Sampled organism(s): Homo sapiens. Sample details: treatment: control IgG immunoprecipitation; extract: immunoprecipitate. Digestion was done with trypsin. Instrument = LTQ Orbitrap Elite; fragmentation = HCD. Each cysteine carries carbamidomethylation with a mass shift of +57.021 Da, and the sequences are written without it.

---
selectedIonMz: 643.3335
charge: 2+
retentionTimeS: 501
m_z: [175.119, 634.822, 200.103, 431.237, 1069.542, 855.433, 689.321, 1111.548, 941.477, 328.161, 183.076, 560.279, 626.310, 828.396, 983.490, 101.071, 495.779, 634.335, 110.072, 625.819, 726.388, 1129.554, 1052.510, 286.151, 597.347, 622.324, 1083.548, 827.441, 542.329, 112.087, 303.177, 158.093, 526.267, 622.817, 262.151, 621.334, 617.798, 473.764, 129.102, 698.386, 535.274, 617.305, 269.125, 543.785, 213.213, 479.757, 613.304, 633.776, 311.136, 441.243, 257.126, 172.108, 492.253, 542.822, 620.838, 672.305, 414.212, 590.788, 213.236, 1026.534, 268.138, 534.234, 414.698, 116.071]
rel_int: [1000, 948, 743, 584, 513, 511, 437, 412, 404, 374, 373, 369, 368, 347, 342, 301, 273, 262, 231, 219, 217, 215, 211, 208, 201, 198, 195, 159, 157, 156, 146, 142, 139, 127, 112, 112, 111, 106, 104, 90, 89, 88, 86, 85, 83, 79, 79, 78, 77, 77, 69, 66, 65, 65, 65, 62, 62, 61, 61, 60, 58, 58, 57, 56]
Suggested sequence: AQQLREEQQR (99%)
PTMs: none
Monoisotopic mass: 1284.6535 Da
Matched intensity: 71%
Bond coverage: 8 of 9
From protein: Plectin (PLEC, Q15149)
Location: 2664-2673
Protein's organism: Homo sapiens
Residues whose order the peaks leave open: A1-Q2
Labelled peaks:
imm. Q 101.071
imm. R-NH3 112.087
y1-NH3 158.093
a2 172.108
y1 175.119
b2-NH3 183.076
b2 200.103
int. QQ 257.126
y2-NH3 286.151
y2 303.177
b3-NH3 311.136
b3 328.161
y3-NH3 414.212
y6-NH3++ 414.698
y3 431.237
b4 441.243
y7++ 479.757
b8++ 492.253
y8-NH3++ 535.274
y8++ 543.785
y4 560.279
b5 597.347
p-NH3++ 634.822
y5 689.321
b6 726.388
a7 827.441
y6-NH3 828.396
b7 855.433
y7-NH3 941.477
b8 983.490
y8-NH3 1069.542
a9 1083.548
b9 1111.548